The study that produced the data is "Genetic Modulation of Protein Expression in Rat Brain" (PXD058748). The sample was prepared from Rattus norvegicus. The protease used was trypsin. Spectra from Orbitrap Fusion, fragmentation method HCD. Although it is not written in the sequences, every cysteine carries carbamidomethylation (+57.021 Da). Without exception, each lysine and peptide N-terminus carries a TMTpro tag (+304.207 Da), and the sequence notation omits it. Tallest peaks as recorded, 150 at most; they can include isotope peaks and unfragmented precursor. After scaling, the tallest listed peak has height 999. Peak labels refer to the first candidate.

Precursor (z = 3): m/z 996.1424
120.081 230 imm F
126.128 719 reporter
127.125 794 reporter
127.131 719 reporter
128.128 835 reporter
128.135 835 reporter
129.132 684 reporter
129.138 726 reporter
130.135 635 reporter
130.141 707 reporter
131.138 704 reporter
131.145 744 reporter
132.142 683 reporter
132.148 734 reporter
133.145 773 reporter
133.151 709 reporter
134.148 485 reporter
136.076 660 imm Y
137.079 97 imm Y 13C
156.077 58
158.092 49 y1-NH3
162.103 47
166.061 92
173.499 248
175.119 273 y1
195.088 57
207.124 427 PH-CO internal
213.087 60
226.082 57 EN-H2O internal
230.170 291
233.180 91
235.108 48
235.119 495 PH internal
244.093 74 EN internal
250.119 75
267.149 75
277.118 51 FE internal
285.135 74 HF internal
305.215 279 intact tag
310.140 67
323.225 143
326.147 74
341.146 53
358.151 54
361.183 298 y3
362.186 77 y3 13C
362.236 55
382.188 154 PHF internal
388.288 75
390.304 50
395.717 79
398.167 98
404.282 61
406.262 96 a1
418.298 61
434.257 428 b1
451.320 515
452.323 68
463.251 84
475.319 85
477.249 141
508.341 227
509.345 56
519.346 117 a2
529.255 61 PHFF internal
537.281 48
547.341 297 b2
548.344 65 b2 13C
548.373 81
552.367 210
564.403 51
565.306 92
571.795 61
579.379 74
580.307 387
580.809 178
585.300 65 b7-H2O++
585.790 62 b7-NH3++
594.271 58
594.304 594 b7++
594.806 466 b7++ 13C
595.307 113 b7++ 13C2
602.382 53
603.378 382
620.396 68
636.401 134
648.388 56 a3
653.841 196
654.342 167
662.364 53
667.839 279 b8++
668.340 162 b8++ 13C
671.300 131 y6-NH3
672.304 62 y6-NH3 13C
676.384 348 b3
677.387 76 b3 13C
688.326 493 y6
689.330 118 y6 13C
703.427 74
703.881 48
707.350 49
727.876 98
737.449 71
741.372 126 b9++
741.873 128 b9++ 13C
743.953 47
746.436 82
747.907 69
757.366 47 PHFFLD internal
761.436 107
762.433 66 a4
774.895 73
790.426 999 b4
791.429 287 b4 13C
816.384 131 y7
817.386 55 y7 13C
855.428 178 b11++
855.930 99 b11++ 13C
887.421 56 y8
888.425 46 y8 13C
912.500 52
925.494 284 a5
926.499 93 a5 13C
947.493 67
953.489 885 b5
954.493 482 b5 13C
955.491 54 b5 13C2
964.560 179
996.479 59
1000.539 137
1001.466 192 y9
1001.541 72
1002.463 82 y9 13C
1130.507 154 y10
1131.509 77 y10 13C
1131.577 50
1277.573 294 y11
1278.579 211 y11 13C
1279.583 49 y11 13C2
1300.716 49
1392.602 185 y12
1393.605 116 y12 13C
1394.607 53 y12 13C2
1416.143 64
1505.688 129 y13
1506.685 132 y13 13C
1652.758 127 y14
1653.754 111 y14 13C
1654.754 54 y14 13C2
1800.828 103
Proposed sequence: EIENYPHFFLDFENAQPTEGER (high, 99%)
Formula: C129[13C]7H193N31[15N]2O43; Monoisotopic mass: 2985.4106 Da; Precursor error: -1.7 ppm; Matched intensity: 78%; From protein: CYFIP related Rac1 interactor A (Cyria, A6HAQ2)